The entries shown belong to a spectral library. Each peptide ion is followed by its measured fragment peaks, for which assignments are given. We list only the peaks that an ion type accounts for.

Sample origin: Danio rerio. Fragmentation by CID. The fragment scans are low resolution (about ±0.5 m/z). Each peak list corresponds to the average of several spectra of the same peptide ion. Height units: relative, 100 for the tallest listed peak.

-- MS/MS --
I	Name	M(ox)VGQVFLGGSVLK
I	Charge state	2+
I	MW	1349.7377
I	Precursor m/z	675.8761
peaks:
1204.80; 6.9 b12
1104.80; 43.1 y11
1048.60; 8.8 y10 isotope
1047.60; 14.6 y10
992.60; 5.9 b10
920.60; 19.3 y9 isotope
919.60; 55.4 y9
905.40; 7.8 b9
848.60; 7.4 b8
821.60; 44.0 y8 isotope
820.60; 100.0 y8
792.40; 5.8 b7 isotope
791.40; 16.2 b7
774.40; 10.3 b7-NH3
673.40; 11.8 y7
667.00; 14.3 prec-H2O++
561.40; 24.0 y6 isotope
560.40; 64.3 y6
531.20; 20.7 b5
514.20; 16.0 b5-NH3
504.40; 8.6 y5 isotope
503.40; 29.4 y5
446.40; 13.7 y4
433.20; 6.7 b4 isotope
432.20; 22.2 b4
414.20; 6.2 b4-H2O
304.00; 9.0 b3
247.00; 11.4 b2
Match confidence: 0.99

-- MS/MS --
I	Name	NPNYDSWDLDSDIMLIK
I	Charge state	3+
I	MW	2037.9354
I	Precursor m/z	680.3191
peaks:
1422.20; 10.1 b12
1220.20; 11.2 b10
1105.20; 17.3 b9
992.20; 39.2 b8
946.80; 100.0 b16++
934.20; 42.4 y8
890.60; 99.9 b15++
833.60; 38.2 b14++
820.20; 14.8 y7 isotope
819.20; 25.1 y7
768.40; 25.4 b13++
732.20; 31.6 y6
654.00; 15.6 b11++
604.00; 14.0 b5
553.00; 19.8 b9++
524.00; 25.0 y9++
504.00; 28.0 y4
373.00; 12.6 y3
259.80; 14.3 y2
Match confidence: 0.99